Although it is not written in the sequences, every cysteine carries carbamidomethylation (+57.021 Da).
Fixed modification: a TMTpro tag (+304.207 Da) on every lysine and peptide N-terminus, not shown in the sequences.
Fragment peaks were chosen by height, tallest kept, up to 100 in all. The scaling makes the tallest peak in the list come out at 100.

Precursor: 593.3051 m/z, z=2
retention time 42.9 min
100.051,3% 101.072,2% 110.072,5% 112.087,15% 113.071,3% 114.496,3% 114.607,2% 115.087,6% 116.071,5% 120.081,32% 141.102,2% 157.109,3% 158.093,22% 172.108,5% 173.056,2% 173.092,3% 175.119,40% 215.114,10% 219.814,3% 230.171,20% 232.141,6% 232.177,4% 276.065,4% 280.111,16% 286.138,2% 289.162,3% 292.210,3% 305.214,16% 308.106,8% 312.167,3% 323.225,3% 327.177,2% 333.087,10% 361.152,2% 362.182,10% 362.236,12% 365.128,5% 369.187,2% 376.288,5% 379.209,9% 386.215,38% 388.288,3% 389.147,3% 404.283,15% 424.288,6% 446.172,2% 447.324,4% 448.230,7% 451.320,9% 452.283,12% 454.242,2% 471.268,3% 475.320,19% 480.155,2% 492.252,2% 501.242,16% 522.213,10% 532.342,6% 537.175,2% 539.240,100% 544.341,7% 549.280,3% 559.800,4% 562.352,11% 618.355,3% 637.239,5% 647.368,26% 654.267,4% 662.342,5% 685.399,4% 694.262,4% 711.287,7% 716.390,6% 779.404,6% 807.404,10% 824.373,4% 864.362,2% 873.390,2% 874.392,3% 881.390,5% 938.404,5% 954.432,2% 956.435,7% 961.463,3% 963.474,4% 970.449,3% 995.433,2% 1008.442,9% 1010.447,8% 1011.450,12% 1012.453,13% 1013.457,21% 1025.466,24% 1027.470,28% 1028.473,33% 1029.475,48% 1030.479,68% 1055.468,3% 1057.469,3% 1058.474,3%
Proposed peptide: GIGDCFGR
Est. probability: 0.99
Matched intensity: 40%
Observed mass: 1184.596 Da
Fragment ions:
immonium R-NH3: 112.087
immonium F: 120.081
y1-H2O: 157.109
y1-NH3: 158.093
y1: 175.119
y2-NH3: 215.114
y2: 232.141
IGD internal: 286.138
tag ion: 305.214
GDC internal: 333.087
y3-NH3: 362.182
b1: 362.236
CFG internal: 365.128
y3: 379.209
IGDC internal: 446.172
a2: 447.324
b2: 475.320
GDCF internal: 480.155
y4-NH3: 522.213
b3: 532.342
y4: 539.240
y5-NH3: 637.239
b4: 647.368
y5: 654.267
y6-NH3: 694.262
y6: 711.287
a5: 779.404
b5: 807.404
y7: 824.373

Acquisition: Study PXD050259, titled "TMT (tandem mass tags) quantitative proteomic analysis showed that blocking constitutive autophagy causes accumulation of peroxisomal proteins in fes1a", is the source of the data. Sampled organism(s): Arabidopsis thaliana. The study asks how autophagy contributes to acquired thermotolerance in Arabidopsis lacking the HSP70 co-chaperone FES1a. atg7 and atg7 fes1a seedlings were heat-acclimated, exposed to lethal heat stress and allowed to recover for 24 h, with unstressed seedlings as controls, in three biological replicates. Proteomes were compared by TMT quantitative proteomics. Sample details: material: seedlings; medium: MS solid medium. Proteins were cut into peptides with trypsin. MS2 spectra: HCD, acquired on Q Exactive HF.